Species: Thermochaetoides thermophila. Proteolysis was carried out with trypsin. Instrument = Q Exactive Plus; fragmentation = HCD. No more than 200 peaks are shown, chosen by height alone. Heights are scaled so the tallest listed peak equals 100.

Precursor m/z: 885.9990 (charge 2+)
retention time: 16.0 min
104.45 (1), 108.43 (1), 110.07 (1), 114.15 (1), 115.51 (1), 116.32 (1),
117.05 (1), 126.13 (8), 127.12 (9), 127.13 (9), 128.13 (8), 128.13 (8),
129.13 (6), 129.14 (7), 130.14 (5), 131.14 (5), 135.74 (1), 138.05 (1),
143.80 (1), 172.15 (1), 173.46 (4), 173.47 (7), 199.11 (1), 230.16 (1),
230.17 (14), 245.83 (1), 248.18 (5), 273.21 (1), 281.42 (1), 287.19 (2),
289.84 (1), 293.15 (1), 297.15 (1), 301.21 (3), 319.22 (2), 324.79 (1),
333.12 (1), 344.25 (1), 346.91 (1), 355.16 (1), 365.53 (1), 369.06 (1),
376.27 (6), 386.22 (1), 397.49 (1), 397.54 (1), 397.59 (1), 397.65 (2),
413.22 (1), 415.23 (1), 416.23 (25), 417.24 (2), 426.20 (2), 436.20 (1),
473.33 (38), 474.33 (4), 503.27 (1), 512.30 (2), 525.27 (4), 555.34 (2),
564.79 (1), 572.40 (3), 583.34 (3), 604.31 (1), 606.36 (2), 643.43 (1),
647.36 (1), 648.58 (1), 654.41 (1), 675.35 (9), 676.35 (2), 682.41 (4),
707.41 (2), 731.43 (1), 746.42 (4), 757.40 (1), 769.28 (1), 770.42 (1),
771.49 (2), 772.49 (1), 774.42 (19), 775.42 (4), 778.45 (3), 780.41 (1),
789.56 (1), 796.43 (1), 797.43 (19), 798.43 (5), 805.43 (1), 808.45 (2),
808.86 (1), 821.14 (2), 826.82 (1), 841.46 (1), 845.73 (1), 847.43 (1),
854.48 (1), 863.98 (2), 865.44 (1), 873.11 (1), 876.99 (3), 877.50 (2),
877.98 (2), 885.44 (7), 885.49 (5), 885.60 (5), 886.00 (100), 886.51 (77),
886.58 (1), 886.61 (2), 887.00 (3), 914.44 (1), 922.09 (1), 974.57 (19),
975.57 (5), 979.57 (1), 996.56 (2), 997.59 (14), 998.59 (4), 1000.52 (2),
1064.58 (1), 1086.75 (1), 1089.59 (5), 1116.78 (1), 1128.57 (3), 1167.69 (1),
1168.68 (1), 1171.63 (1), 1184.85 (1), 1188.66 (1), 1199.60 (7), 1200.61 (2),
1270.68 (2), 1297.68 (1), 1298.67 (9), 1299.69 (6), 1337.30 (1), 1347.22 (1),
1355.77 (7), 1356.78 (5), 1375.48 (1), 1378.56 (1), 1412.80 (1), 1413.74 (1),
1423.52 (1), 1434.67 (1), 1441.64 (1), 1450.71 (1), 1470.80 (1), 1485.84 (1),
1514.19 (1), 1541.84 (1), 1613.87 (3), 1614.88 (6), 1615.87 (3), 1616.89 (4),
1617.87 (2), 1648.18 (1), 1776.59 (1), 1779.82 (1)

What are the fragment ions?
tag reporter	126.13
tag reporter	127.12
tag reporter	127.13
tag reporter	128.13
tag reporter	128.13
tag reporter	129.13
tag reporter	129.14
tag reporter	130.14
tag reporter	131.14
intact tag	230.17
b1	287.19
int. PQA	297.15
y1	376.27
b3	512.30
a4	555.34
b4	583.34
y3	606.36
a5	654.41
b5	682.41
y4	707.41
y5	778.45
b6-NH3	780.41
b6	797.43
b6 iso1	798.43
precursor-H2O++	876.99
precursor-H2O++ iso1	877.50
precursor++	886.00
precursor++ iso1	886.51
precursor++ iso2	887.00
y7	974.57
y7 iso1	975.57
b9	1064.58
y8	1089.59
y9-NH3	1171.63
y9	1188.66

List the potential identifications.
[TMT6plex]-GPQAVDPVATTEK[TMT6plex]
Match confidence: 99%

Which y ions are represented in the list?
y1, y3, y4, y5, y7, y8 and y9.